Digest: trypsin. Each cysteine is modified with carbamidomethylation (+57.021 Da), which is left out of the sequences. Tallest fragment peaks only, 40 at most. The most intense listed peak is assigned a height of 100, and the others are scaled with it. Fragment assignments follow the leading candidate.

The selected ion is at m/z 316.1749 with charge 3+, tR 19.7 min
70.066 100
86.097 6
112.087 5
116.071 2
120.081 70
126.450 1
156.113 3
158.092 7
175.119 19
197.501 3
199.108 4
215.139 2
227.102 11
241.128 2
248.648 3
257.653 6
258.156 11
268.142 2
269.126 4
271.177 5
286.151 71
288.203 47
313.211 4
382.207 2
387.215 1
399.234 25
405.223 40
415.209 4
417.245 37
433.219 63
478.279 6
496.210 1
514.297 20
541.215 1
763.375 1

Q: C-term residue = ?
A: R (arginine).

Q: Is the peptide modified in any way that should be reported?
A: No modifications to list.

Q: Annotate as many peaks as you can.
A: 70.07 -> immonium P, 286.15 -> b2, 120.08 -> immonium F, 433.22 -> b3, 288.20 -> y2, 405.22 -> a3, 417.25 -> y3, 399.23 -> y3-H2O, 514.30 -> y4, 175.12 -> y1, 258.16 -> a2, 227.10 -> int PE, 158.09 -> y1-NH3, 257.65 -> y4 2+, 86.10 -> immonium L/I, 112.09 -> immonium R-NH3, 271.18 -> y2-NH3, 269.13 -> b2-NH3, 415.21 -> b3-H2O, 199.11 -> int PE-CO, 248.65 -> y4-H2O 2+, 268.14 -> b2-H2O

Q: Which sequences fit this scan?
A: REFPELR
Probability: 99%

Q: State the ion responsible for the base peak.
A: mz=70.066; ion=immonium P; description=the immonium ion of proline